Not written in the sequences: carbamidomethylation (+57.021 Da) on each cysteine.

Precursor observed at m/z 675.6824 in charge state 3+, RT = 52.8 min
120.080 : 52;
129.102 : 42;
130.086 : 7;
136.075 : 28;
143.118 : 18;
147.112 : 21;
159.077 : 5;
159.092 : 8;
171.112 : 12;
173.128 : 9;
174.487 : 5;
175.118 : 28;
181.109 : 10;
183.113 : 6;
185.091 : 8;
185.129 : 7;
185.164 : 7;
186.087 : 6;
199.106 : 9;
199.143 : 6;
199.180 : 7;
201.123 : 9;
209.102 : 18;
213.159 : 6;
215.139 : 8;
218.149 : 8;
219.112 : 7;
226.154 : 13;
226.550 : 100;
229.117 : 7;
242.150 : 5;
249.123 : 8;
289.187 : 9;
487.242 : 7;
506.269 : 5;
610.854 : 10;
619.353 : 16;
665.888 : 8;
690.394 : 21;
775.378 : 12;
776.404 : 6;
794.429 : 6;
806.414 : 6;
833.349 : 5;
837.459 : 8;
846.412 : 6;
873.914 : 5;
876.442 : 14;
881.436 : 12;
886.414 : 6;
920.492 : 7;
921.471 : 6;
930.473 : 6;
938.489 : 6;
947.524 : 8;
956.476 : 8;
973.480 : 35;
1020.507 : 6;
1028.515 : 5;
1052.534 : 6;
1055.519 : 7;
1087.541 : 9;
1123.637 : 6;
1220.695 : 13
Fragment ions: y1 = 175.12, y6 = 775.38, y7 = 876.44, y8 = 973.48, y8++ = 487.24, y9 = 1087.54, b2 = 209.10, b5 = 506.27, b6 = 619.35, b7 = 690.39, b8 = 837.46, b10 = 1052.53, b9-H2O = 920.49, a2 = 181.11, imm. F = 120.08, imm. Y = 136.08
Candidate: HAPSLLAFTNPTVNSYHR (99%)
Modifications: none | Chemical formula: C91H137N27O26 | Calculated mass: 2024.0228 Da | Explained intensity: 35% | Backbone bonds with an ion: 10 of 17 | Precursor neutral mass: 2024.025 Da

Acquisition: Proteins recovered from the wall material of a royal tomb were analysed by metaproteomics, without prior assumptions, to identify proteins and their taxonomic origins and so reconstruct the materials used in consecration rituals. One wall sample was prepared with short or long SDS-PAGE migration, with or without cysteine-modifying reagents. Conditions of this sample: material: tomb wall material. Protein cleavage by trypsin. Mass spectrometer Orbitrap Exploris 480, fragmentation HCD.